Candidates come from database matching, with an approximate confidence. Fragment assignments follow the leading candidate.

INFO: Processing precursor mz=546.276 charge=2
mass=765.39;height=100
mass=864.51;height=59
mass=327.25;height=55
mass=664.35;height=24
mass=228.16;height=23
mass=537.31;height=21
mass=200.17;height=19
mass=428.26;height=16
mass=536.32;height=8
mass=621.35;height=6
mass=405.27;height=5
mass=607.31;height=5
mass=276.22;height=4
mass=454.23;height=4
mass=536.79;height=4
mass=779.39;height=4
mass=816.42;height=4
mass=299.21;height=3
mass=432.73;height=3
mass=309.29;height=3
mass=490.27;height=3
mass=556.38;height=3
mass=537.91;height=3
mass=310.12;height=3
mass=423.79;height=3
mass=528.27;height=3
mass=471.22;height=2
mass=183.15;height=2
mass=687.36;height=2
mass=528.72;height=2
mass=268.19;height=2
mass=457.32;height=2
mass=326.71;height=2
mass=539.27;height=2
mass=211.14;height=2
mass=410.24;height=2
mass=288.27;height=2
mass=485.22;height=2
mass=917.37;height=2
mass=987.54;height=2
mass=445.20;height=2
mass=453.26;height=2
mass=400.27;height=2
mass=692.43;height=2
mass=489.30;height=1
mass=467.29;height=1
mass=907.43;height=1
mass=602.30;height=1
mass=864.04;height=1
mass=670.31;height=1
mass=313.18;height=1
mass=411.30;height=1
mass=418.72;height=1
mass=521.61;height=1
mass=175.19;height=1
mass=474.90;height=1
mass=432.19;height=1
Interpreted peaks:
y1	175.19
a2	200.17
b2	228.16
y2	276.22
a3	299.21
b3-H2O	309.29
b3	327.25
y3	405.27
y8-H2O²⁺	423.79
b4	428.26
y8²⁺	432.73
a6	528.27
y4	536.32
p-H2O²⁺	537.31
b6	556.38
y5	607.31
y6	664.35
b7	687.36
y7	765.39
b8	816.42
y8	864.51
Matches:
#1 NLVTGAMETR | secure
Mods: none | Elemental formula: C44H78N14O16S | Calculated mass: 1090.5441 Da | Share of listed intensity explained: 84% | Bond coverage: 8 of 9 | Species: Prymnesium parvum | Measured neutral mass: 1090.537 Da | Order not shown by the fragments: N1-L2

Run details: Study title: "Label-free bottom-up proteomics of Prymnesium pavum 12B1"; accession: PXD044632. The sample was prepared from Prymnesium parvum. Sample conditions: strain: 12B1; material: lyophilized cell pellet; extract: tryptic peptides (urea/SDS lysate). Enzyme: trypsin. For these measurements the instrument was Orbitrap Fusion and fragmentation was done by CID. Expect fragment mass errors of up to 0.5 m/z.